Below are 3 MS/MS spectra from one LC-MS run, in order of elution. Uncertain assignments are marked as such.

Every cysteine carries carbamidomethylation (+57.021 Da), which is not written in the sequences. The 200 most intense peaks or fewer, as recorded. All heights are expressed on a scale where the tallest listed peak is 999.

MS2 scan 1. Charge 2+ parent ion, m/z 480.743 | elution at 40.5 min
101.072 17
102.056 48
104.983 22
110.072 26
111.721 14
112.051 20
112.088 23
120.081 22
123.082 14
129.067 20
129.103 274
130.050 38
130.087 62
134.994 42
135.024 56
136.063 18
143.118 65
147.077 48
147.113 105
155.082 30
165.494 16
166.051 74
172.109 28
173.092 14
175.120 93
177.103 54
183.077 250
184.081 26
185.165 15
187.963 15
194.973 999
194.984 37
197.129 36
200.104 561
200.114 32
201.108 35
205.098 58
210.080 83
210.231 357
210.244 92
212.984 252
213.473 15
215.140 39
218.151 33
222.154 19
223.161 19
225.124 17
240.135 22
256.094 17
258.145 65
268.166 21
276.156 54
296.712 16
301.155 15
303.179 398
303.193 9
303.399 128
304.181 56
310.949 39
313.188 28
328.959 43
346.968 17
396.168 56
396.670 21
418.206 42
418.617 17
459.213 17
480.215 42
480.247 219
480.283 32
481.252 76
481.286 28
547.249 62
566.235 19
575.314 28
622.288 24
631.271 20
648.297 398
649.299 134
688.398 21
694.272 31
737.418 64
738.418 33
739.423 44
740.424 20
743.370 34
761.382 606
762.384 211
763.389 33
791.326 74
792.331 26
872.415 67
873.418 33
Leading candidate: QALDDRDK
Estimated probability: 0.75
Also possible: AQLDDRDK (confidence 0.10)
Assignments (first sequence):
- 147.113: y1 +K
- 648.297: y5
- 761.382: y6 +L
- 200.104: b2 +QA
- 313.188: b3 +L
- 129.103: y1-H2O
- 130.087: y1-NH3
- 631.271: y5-NH3
- 743.370: y6-H2O
- 183.077: b2-NH3
- 101.072: a1
- 172.109: a2
- 112.088: R-NH3 immonium
- 184.081: b2-NH3 13C
- 201.108: b2 13C
- 649.299: y5 13C
- 762.384: y6 13C
- 763.389: y6 13C2

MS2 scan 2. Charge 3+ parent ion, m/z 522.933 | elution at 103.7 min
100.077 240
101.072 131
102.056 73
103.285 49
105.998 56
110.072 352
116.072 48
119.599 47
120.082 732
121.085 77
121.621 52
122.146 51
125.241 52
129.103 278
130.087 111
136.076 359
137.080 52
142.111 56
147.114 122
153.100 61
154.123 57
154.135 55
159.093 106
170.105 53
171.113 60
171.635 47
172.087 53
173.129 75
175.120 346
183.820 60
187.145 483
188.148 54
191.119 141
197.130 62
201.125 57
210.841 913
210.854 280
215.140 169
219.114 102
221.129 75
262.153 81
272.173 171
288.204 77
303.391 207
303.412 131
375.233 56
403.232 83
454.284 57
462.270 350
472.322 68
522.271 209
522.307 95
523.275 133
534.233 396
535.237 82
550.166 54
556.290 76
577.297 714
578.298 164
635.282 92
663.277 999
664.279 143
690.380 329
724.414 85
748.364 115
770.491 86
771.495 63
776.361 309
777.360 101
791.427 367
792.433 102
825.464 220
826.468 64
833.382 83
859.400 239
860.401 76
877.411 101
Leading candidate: RFDDEITLDSLSR
Estimated probability: 0.99
Calculated mass: 1565.7686 Da; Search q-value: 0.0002; Protein: Mitochondrial proton/calcium exchanger protein (Letm1, P91927); Position in protein: 339-351; Taxon: Drosophila melanogaster
Assignments:
- 175.120: y1 +R
- 262.153: y2 +S
- 375.233: y3 +L
- 462.270: y4 +S
- 577.297: y5 +D
- 690.380: y6 +L
- 791.427: y7 +T
- 534.233: b4
- 663.277: b5 +E
- 776.361: b6 +I
- 877.411: b7 +T
- 859.400: b7-H2O
- 635.282: a5
- 748.364: a6
- 173.129: int(SL-CO)
- 187.145: int(IT-CO)
- 197.130: int(IT-H2O)
- 201.125: int(SL)
- 215.140: int(IT)
- 102.056: E immonium
- 120.082: F immonium
- 121.085: F immonium 13C
- 188.148: int(IT-CO) 13C
- 535.237: b4 13C
- 578.298: y5 13C
- 664.279: b5 13C
- 777.360: b6 13C
- 792.433: y7 13C
- 860.401: b7-H2O 13C

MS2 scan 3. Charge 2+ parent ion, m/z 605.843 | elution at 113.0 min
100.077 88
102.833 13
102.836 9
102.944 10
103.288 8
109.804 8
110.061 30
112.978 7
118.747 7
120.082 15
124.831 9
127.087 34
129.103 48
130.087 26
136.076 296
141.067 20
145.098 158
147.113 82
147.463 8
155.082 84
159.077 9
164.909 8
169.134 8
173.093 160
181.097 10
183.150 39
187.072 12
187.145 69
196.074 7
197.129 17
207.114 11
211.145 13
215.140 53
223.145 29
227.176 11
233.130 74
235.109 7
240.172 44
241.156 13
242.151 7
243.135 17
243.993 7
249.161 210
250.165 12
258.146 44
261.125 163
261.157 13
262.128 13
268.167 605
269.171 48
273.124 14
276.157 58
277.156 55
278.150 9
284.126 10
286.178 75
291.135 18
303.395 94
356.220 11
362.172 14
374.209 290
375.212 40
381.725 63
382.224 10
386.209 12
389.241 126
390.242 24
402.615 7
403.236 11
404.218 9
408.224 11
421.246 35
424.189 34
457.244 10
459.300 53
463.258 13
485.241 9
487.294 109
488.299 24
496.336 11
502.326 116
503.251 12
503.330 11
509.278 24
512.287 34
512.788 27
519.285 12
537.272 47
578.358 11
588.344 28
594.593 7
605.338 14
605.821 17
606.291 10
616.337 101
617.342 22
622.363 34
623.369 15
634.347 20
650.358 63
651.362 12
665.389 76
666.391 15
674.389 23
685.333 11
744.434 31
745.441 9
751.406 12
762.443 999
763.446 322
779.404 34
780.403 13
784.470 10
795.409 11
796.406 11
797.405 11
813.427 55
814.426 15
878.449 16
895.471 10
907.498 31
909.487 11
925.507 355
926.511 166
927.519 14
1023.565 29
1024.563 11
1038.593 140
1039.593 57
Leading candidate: ATLYPYLLEK
Estimated probability: 0.99
Calculated mass: 1209.6645 Da; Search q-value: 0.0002; Protein: Cytochrome c oxidase subunit 5A, mitochondrial (COX5A, Q94514); Position in protein: 109-118; Taxon: Drosophila melanogaster
Assignments:
- 147.113: y1 +K
- 276.157: y2 +E
- 389.241: y3 +L
- 502.326: y4 +L
- 665.389: y5 +Y
- 762.443: y6 +P
- 381.725: y6(2+)
- 925.507: y7 +Y
- 463.258: y7(2+)
- 1038.593: y8 +L
- 173.093: b2 +AT
- 286.178: b3 +L
- 129.103: y1-H2O
- 130.087: y1-NH3
- 258.146: y2-H2O
- 744.434: y6-H2O
- 907.498: y7-H2O
- 155.082: b2-H2O
- 268.167: b3-H2O
- 145.098: a2
- 187.145: int(TL-CO)
- 197.129: int(TL-H2O)
- 215.140: int(TL)
- 227.176: int(LL)
- 233.130: int(YP-CO)
- 243.135: int(LE)
- 249.161: int(LY-CO)
- 261.125: int(YP)
- 277.156: int(LY)
- 356.220: int(LLE)
- 374.209: int(LYP)
- 390.242: int(YLL)
- 424.189: int(YPY)
- 487.294: int(PYLL)
- 519.285: int(YLLE)
- 537.272: int(LYPY)
- 616.337: int(PYLLE)
- 136.076: Y immonium
- 250.165: int(LY-CO) 13C
- 262.128: int(YP) 13C
- 269.171: b3-H2O 13C
- 375.212: int(LYP) 13C
- 382.224: y6(2+) 13C
- 488.299: int(PYLL) 13C
- 503.330: y4 13C
- 617.342: int(PYLLE) 13C
- 666.391: y5 13C
- 745.441: y6-H2O 13C
- 763.446: y6 13C
- 926.511: y7 13C
- 927.519: y7 13C2
- 1039.593: y8 13C

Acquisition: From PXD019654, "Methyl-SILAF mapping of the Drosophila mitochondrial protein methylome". The sample derives from Drosophila melanogaster. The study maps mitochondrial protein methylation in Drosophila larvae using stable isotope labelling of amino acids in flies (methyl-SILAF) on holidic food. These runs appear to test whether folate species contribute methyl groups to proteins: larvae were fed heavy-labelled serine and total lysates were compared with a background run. Digestion of the proteins employed trypsin. Ion dissociation was performed by HCD.